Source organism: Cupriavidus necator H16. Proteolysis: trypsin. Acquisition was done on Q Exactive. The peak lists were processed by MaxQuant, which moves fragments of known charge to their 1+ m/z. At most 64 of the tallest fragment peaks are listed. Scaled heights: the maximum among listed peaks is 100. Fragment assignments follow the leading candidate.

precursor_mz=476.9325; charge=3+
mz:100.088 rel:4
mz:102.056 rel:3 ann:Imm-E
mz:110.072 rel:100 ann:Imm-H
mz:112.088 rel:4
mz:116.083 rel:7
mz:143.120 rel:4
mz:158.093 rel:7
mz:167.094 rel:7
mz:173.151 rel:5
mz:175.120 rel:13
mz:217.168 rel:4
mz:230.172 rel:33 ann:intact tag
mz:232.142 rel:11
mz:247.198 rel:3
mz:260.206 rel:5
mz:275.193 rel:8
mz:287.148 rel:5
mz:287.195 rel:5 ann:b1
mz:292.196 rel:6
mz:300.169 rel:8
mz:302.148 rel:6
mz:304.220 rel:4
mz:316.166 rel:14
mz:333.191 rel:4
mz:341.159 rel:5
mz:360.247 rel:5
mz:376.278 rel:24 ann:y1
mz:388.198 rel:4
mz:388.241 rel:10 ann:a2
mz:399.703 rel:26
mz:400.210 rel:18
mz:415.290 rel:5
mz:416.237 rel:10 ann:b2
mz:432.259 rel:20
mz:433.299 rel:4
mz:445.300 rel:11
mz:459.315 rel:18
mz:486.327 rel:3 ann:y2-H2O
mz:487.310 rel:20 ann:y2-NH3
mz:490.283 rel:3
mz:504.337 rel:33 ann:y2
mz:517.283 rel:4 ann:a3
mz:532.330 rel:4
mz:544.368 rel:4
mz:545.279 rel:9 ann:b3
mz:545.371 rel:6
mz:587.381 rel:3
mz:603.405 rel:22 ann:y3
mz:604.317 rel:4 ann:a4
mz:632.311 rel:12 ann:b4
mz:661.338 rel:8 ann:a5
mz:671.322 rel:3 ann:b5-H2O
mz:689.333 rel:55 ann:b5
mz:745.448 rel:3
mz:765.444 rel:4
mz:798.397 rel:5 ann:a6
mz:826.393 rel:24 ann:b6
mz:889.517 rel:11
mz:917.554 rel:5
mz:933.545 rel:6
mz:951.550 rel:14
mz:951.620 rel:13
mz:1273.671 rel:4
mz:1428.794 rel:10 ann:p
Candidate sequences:
- [TMT6plex]-GEESGHVQK[TMT6plex], 99%
Explained intensity: 55%
Organism: Cupriavidus necator
Observed mass: 1427.776 Da